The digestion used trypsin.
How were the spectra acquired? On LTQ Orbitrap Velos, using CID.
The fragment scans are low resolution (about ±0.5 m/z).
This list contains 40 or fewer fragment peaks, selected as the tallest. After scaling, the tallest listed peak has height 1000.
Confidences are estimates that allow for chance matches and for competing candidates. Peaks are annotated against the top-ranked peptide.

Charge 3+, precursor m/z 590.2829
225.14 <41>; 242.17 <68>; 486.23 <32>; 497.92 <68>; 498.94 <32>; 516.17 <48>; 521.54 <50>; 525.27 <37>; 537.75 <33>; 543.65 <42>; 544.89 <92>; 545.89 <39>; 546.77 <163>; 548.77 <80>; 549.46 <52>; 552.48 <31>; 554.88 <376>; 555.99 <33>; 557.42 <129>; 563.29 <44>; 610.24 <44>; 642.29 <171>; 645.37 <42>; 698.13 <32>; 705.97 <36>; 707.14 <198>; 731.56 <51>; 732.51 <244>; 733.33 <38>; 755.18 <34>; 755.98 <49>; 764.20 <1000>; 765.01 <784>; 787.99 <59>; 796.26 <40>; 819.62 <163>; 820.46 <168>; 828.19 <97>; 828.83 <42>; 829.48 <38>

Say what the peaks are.
m/z 516.17: y4
m/z 645.37: y5
m/z 642.29: y10++
m/z 707.14: y11++
m/z 764.20: y12++
m/z 828.19: y13++
m/z 242.17: b2
m/z 486.23: b4
m/z 819.62: y13-H2O++
m/z 546.77: y13-H2O+++
m/z 225.14: b2-NH3

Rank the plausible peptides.
LQDEIQNM[Oxidation]K[Label:13C(6)15N(2)]EEMAR[Label:13C(6)15N(4)]
Estimated probability: 0.98
Could also be: none close

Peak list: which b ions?
b2 and b4.

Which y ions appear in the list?
y4, y5, y10, y11, y12 and y13.